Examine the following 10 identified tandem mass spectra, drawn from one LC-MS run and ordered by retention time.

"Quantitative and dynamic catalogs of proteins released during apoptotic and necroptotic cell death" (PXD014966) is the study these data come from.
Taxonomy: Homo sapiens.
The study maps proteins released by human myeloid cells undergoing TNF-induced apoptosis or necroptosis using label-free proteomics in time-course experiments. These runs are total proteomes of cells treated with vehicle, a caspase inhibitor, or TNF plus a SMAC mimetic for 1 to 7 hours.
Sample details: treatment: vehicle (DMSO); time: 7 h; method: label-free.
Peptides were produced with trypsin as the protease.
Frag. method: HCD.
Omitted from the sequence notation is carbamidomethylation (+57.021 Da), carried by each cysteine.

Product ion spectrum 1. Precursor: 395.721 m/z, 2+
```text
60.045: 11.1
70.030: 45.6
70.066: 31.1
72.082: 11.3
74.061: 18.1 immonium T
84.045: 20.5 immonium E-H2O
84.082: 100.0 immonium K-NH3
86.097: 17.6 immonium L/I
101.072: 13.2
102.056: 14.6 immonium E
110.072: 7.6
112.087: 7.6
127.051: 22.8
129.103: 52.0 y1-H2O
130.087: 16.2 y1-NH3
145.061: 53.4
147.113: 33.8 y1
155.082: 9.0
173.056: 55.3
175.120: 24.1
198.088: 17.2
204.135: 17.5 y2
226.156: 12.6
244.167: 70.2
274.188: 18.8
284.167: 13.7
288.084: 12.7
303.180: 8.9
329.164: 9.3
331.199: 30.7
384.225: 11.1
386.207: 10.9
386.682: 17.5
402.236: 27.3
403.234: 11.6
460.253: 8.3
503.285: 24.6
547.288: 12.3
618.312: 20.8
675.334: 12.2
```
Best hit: KLETDGK - 90%
PTMs: none
Backbone bonds with an ion: 2 of 6

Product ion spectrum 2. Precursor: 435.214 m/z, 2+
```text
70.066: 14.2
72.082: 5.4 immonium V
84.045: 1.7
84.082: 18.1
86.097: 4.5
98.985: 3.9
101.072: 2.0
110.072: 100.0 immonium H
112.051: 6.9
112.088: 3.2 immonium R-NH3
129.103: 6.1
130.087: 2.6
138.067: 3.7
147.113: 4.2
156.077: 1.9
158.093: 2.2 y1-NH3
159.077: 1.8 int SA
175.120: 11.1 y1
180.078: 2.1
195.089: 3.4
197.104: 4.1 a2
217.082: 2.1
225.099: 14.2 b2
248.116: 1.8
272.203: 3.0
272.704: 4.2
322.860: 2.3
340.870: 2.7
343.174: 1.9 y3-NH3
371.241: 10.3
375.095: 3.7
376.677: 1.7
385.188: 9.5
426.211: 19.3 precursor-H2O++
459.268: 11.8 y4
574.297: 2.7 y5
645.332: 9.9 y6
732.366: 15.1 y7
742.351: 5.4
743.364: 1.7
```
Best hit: HSADVNAR - 99%
PTMs: none
Backbone bonds with an ion: 5 of 7

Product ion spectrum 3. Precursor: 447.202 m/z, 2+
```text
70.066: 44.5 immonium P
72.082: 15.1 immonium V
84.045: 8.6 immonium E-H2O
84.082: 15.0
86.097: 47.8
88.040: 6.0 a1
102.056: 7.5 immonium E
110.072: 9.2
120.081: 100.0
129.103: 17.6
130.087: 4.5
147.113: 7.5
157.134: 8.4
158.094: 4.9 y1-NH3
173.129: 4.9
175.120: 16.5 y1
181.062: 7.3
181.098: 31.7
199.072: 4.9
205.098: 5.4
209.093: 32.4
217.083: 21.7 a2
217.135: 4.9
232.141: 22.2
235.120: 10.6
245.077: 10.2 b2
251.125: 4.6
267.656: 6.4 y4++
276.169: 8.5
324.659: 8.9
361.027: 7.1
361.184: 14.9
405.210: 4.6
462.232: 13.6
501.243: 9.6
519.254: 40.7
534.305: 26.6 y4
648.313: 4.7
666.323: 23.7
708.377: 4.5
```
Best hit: DEDPYVR - 95%
PTMs: none
Backbone bonds with an ion: 3 of 6

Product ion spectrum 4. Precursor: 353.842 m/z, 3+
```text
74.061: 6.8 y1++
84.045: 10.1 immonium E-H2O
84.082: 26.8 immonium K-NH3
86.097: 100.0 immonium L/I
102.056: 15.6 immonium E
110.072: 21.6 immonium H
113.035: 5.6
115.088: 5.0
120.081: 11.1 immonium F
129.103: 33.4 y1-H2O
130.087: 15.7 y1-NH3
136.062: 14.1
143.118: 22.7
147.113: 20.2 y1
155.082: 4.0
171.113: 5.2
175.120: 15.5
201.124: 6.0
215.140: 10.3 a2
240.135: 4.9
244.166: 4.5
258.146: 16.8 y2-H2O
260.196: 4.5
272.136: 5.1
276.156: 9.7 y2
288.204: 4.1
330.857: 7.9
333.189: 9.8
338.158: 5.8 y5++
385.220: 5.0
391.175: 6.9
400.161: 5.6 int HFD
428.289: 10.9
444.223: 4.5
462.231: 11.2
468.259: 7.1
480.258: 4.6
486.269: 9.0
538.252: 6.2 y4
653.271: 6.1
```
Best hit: LEAAHFDEK - 99%
PTMs: none
Backbone bonds with an ion: 4 of 8

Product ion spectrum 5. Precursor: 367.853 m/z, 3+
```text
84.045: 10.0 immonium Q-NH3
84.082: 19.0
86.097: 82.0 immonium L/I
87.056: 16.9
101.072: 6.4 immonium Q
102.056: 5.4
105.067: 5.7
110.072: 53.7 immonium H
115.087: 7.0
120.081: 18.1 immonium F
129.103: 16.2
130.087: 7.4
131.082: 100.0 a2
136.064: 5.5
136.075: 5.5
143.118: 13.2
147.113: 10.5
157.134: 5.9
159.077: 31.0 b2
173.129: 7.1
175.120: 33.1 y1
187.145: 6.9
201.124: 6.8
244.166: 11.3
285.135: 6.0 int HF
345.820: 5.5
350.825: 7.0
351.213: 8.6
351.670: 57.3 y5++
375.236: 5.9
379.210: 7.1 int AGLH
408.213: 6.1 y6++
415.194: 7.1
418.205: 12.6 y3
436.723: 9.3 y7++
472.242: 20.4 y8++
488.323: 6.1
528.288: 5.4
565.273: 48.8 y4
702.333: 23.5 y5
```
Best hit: SAAGLHFQDR - 99%
PTMs: none
Backbone bonds with an ion: 7 of 9

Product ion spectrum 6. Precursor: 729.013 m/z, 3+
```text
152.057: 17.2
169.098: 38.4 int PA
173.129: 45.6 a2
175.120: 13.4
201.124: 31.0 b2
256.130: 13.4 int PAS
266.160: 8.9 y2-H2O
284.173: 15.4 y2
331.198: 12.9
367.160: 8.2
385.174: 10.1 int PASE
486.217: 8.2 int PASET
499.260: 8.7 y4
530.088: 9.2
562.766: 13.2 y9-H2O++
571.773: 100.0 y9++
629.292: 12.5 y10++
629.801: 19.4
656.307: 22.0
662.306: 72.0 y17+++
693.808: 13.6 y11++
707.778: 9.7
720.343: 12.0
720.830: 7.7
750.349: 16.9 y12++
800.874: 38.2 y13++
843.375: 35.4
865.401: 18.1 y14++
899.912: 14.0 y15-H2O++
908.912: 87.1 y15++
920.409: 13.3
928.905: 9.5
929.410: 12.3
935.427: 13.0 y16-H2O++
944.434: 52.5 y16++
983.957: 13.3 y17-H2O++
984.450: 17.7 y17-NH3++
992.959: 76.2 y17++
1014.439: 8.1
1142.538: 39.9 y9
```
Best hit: VTPASETLEDPCRTESQHK - 99%
PTMs: only the fixed ones
Backbone bonds with an ion: 11 of 18

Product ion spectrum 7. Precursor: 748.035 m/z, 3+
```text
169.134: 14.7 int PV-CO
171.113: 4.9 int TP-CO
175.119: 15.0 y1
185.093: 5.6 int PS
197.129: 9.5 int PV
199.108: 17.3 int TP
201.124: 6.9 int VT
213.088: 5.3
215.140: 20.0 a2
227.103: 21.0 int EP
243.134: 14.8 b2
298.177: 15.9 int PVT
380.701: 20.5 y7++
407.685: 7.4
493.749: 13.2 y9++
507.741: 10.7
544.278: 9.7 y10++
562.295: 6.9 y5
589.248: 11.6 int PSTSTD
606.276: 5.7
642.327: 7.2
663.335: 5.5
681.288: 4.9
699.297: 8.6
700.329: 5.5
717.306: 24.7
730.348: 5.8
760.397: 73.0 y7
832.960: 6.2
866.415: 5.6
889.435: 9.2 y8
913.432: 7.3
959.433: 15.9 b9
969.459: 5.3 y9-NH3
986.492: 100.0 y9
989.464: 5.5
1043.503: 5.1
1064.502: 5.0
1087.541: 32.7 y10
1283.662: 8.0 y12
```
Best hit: LEPSTSTDQPVTPEPTSQATR - 90%
PTMs: none
Backbone bonds with an ion: 8 of 20

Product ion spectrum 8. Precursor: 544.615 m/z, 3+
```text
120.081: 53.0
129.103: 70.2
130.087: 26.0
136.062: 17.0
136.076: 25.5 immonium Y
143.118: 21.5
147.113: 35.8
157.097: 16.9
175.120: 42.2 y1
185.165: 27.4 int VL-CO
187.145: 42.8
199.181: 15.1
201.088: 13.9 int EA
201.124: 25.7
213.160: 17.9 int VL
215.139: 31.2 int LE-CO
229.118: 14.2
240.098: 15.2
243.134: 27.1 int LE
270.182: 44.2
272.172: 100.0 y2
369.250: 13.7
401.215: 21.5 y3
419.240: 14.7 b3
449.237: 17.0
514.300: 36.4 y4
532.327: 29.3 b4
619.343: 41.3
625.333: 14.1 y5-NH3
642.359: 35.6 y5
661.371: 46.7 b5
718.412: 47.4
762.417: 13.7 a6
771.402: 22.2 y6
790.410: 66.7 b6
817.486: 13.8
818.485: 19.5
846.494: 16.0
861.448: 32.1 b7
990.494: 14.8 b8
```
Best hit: RYVLEEAEQLEPR - 90%
PTMs: none
Backbone bonds with an ion: 10 of 12

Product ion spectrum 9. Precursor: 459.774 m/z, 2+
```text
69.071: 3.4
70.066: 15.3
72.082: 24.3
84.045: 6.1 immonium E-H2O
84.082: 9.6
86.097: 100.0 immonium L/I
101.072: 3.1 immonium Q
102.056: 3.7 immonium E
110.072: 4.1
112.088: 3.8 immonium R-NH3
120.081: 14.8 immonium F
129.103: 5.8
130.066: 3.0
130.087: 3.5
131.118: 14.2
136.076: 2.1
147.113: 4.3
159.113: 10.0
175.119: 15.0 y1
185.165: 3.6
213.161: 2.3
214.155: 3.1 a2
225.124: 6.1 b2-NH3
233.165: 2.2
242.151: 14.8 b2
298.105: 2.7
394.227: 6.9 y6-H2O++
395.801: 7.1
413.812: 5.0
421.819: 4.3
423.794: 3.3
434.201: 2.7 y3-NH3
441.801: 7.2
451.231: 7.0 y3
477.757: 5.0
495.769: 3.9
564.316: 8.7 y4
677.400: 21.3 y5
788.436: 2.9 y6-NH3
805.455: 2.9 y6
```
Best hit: IQLIFER - 99%
PTMs: none
Backbone bonds with an ion: 5 of 6

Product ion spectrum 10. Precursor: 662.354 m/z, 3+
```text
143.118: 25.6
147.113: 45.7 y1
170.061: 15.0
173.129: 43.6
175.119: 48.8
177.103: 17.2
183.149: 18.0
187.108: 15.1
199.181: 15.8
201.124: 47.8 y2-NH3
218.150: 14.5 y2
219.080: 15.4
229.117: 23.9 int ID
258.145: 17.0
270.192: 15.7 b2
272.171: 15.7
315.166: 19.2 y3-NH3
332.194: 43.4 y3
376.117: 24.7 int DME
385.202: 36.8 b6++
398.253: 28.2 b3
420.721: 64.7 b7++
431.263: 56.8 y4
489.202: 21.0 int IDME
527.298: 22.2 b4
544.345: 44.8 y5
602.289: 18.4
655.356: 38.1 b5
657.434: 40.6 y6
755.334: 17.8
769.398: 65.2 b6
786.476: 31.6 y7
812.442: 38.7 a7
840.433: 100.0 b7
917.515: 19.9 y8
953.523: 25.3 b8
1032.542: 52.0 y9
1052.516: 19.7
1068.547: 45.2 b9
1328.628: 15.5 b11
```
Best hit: RLQEQNAIDMEIIVNAK - 99%
PTMs: none
Backbone bonds with an ion: 15 of 16